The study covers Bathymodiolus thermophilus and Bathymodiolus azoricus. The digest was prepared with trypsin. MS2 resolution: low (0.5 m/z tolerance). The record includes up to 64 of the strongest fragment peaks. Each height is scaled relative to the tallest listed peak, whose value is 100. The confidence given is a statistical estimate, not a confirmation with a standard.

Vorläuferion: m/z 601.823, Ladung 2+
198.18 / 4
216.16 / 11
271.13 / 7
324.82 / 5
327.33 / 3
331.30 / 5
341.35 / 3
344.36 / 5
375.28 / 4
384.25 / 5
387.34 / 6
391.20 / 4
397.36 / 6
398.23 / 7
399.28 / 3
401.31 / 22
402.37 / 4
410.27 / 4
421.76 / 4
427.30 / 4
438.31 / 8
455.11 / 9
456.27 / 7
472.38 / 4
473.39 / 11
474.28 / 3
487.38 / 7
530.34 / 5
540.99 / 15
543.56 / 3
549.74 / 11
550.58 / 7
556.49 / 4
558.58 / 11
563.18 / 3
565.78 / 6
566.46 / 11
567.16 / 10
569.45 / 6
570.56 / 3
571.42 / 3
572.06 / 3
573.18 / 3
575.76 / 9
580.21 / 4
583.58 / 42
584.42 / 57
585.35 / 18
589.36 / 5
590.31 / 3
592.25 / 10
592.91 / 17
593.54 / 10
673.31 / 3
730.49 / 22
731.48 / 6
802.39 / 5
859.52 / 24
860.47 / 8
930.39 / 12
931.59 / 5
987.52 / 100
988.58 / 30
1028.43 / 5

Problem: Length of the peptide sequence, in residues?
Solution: It contains 11 residues.

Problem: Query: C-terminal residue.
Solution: Arginine, R.

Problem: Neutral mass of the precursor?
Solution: 1201.631 Da [(m/z − 1.00728) × 2].

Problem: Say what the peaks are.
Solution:
* 987.52 = y9
* 584.42 = y5-NH3 or b6-H2O
* 988.58 = y9 isotope
* 859.52 = y7
* 730.49 = y6
* 401.31 = y3
* 592.91 = prec-H2O++
* 930.39 = y8
* 216.16 = b2
* 558.58 = y10++
* 473.39 = b5
* 860.47 = y7 isotope
* 271.13 = y2-NH3
* 731.48 = y6 isotope
* 802.39 = b8
* 530.34 = y4
* 384.25 = y3-NH3
* 344.36 = b4
* 931.59 = y8 isotope
* 198.18 = b2-H2O
* 402.37 = y3 isotope
* 327.33 = b4-NH3
* 474.28 = b5 isotope
* 673.31 = b7

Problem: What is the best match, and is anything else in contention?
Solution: SKGAEEAEIIR (almost certain, 99%)

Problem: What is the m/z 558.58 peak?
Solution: The peak at m/z 558.58 comes from y10++, that is, the last 10 residues (KGAEEAEIIR), charge 2+.

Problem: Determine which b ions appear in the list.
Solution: b2, b4, b5, b7 and b8.

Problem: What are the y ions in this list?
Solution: y3, y4, y6, y7, y8, y9 and y10.

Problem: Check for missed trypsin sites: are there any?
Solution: 1, namely after K2.